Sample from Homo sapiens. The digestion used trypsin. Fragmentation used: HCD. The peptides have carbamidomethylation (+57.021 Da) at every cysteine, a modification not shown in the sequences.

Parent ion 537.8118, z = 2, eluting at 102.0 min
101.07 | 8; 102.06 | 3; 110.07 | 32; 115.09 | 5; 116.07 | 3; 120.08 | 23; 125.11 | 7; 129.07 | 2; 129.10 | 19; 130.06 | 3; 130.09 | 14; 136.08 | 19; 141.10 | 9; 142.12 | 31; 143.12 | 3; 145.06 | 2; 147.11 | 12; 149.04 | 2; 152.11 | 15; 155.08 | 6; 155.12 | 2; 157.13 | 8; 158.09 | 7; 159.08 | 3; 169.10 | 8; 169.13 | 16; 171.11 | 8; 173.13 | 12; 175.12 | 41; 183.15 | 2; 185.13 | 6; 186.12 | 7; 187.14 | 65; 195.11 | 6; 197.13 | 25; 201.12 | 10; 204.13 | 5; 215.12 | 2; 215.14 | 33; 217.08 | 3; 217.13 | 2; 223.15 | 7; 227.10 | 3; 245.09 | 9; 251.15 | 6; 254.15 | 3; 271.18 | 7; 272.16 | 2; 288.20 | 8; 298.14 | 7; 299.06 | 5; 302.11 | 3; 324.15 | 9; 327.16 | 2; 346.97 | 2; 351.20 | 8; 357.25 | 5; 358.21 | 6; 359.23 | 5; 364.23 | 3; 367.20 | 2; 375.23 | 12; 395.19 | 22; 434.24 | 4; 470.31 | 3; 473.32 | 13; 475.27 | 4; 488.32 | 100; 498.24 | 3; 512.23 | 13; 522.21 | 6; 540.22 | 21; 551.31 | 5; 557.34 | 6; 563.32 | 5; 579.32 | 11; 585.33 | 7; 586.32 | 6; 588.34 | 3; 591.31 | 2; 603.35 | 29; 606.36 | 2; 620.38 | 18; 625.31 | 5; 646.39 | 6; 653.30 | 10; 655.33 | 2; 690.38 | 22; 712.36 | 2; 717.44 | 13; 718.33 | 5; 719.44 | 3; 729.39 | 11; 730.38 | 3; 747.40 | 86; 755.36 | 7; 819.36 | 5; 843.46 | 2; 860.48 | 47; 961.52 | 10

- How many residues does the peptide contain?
  Number of residues: 10.

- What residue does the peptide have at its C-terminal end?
  R, arginine.

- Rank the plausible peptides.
  LTIGSN[+0.9840]LSIR, 0.99

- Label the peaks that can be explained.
  143.12 is int(IG-CO), 145.06 is int(GS), 158.09 is y1-NH3, 171.11 is int(IG), 173.13 is int(LS-CO), 175.12 is y1, 187.14 is a2, 197.13 is b2-H2O, 201.12 is int(LS), 215.14 is b2, 254.15 is int(TIG-H2O), 271.18 is y2-NH3, 272.16 is int(TIG), 288.20 is y2, 358.21 is y3-NH3, 375.23 is y3, 488.32 is y4, 585.33 is y5-H2O, 586.32 is y5-NH3, 603.35 is y5, 690.38 is y6, 729.39 is y7-H2O, 747.40 is y7, 843.46 is y8-NH3, 860.48 is y8, 961.52 is y9

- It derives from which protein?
  X-ray repair cross-complementing protein 5 (XRCC5, P13010), residues 251 to 260.